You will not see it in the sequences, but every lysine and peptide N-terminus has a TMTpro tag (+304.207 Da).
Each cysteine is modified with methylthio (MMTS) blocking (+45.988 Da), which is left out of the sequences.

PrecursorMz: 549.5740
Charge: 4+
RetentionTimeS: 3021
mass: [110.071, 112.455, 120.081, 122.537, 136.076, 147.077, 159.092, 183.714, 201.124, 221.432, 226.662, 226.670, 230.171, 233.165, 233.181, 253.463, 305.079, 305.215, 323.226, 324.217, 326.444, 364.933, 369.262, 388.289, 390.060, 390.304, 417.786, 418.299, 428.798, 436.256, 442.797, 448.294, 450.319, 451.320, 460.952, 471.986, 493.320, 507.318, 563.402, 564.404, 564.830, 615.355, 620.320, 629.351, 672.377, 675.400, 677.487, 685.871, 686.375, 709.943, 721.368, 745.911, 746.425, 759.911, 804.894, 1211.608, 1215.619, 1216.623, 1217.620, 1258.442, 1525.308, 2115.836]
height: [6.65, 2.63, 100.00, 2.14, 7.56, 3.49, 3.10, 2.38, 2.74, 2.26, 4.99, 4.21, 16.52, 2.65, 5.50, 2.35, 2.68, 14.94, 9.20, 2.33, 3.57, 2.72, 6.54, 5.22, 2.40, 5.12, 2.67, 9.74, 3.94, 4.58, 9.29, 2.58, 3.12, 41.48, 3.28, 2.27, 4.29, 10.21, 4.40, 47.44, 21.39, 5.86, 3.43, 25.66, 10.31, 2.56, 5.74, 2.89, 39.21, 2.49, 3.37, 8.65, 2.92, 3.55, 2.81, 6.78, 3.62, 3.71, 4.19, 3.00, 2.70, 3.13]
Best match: KFEDENFILK
Probability correct: 99%
Competing matches: -
Chemical formula: C84[13C]21H166N16[15N]6O27
Calculated monoisotopic mass: 2194.2819 Da
Precursor error: -6.8 ppm
Intensity explained: 60%
Bonds covered: 9 of 9
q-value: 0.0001
Observed mass: 2194.267 Da
Termini: one end was not made by the enzyme
Stretches of unproven order: none
Identified fragments: 120.081 immonium F | 564.404 y2 | 451.320 y1 | 686.375 b6++ | 629.351 b5++ | 564.830 b4++ | 305.215 whole tag | 507.318 b3++ | 442.797 b2++ | 369.262 b1++ | 677.487 y3 | 759.911 b7++

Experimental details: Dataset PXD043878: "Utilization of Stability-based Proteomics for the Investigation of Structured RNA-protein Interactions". Organism(s): Homo sapiens. The digest was prepared with trypsin. Instrument and fragmentation method: Orbitrap Exploris 480, HCD.